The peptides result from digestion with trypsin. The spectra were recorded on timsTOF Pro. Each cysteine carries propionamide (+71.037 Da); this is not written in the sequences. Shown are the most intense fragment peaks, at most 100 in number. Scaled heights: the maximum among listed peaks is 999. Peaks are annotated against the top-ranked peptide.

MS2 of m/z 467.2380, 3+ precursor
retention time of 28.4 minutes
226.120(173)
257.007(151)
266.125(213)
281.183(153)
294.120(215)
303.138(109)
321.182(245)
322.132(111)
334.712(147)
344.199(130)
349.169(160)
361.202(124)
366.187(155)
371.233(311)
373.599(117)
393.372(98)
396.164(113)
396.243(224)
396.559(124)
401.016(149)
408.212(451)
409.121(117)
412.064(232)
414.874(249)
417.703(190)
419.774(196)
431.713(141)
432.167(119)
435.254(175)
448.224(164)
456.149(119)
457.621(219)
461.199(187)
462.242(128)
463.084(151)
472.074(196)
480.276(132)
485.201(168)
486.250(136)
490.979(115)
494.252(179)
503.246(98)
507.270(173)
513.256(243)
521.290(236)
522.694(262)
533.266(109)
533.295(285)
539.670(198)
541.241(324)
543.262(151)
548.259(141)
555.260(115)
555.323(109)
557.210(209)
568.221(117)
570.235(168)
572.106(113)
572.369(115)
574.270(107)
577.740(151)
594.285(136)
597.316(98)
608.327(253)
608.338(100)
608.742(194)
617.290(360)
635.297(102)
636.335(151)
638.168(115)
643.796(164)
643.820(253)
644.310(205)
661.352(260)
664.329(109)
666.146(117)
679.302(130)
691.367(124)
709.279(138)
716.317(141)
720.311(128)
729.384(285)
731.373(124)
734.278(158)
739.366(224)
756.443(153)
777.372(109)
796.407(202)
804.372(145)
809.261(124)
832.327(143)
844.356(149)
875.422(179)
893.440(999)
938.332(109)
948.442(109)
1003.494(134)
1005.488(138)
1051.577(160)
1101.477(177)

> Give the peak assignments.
{"321.182": "y3 +SSK", "408.212": "y4 +S", "521.290": "y5 +L", "608.327": "y6 +S", "739.366": "y7 +M", "893.440": "y9 +PG", "643.820": "y13++", "507.270": "b5", "661.352": "b7 +PG", "875.422": "y9-H2O", "1003.494": "y10-H2O", "635.297": "y13-NH3++", "361.202": "b4-H2O", "644.310": "b7-NH3", "266.125": "int GAH"}

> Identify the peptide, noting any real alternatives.
IGAHQPGMSLSSSK
Certainty: very strong

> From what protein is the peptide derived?
Septin-8 (SEPTIN8, Q92599), residues 433 to 446.

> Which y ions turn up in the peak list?
y3, y4, y5, y6, y7, y9 and y13.

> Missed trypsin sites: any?
Count: 0.